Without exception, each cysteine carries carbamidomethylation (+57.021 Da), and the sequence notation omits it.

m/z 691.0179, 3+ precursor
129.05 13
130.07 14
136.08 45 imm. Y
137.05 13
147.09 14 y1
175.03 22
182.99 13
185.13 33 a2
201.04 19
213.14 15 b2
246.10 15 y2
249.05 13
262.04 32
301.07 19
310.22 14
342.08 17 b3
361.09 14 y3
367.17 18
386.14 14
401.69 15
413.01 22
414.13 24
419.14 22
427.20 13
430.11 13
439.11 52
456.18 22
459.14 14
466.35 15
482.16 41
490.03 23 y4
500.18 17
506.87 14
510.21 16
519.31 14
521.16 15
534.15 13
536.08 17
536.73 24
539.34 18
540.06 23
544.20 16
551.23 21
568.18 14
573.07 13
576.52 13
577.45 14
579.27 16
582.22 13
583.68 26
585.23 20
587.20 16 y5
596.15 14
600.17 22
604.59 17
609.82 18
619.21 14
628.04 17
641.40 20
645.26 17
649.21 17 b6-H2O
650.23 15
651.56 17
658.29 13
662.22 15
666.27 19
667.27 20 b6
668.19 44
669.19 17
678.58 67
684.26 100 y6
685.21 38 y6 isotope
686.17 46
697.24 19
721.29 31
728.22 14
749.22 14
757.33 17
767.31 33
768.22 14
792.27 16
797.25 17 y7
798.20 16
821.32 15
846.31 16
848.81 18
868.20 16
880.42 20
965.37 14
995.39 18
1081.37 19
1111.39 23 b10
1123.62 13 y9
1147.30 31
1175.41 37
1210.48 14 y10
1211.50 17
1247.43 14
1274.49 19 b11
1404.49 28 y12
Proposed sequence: VLETSHPPSYYIPPEDVK [confident, 99%]
Modified residues: none
Precursor mass error: +0.4 ppm
Explained intensity: 23%
Bonds covered: 13 of 17
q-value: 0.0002
From protein: DUF427 domain-containing protein (Tery_0094, Q11A75)
Position in protein: 51-68
Taxon: Trichodesmium erythraeum
Observed mass: 2070.032 Da

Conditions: organism=Trichodesmium erythraeum IMS101. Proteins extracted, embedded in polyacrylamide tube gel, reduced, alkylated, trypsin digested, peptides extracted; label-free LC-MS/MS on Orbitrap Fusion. Sample details: strain: IMS101. Digested with trypsin. MS used: Orbitrap Fusion. MS2 resolution: low (0.5 m/z tolerance).